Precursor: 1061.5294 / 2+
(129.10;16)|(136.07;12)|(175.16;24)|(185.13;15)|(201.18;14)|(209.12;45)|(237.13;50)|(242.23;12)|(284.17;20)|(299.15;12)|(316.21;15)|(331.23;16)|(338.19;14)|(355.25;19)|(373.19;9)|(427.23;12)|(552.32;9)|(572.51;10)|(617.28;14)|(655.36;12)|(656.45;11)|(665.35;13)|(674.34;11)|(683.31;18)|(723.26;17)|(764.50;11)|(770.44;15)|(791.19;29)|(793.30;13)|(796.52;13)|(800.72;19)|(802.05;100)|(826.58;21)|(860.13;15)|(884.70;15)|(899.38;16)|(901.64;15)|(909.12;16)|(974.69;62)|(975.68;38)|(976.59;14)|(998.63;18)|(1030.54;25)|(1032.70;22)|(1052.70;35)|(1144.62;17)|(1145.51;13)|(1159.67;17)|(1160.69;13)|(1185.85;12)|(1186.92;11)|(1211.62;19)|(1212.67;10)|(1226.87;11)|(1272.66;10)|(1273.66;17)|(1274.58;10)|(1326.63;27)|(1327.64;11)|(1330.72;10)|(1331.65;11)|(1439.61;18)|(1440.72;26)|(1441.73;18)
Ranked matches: {"HVTMTLLDTEQSYVESLR": "fairly confident, 90%"}
Chemical formula: C91H148N24O32S; Precursor mass error: +1.4 ppm; Bond coverage: 6 of 17; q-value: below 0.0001; Protein: Rho guanine nucleotide exchange factor 17 (Arhgef17, Q80U35); Protein positions: 1062-1079
Ions assigned:
| m/z | ion |
|---|---|
| 136.07 | imm(Y) |
| 175.16 | y1+ |
| 209.12 | a2+ |
| 237.13 | b2+ |
| 338.19 | b3+ |
| 552.32 | b5-H2O+ |
| 655.36 | a6+ |
| 665.35 | b6-H2O+ |
| 683.31 | b6+ |
| 796.52 | b7+ |
| 974.69 | b17++ |
| 1052.70 | prec-H2O++ |
| 1211.62 | y10+ |
| 1212.67 | y10+ 13C |
| 1326.63 | y11+ |
| 1327.64 | y11+ 13C |
| 1439.61 | y12+ |

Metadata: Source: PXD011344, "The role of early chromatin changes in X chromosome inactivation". Taxon: Mus musculus. Sample details: strain: TX1072 female embryonic stem cell line or derived clone; material: embryonic stem cell nuclear extract; extract: anti-FLAG immunoprecipitation, on-bead digest. The protein sample was treated with trypsin for digestion. Peptides were fragmented with HCD and the spectra were recorded on Orbitrap Fusion. Fragment masses are of low resolution, good to about 0.5 m/z.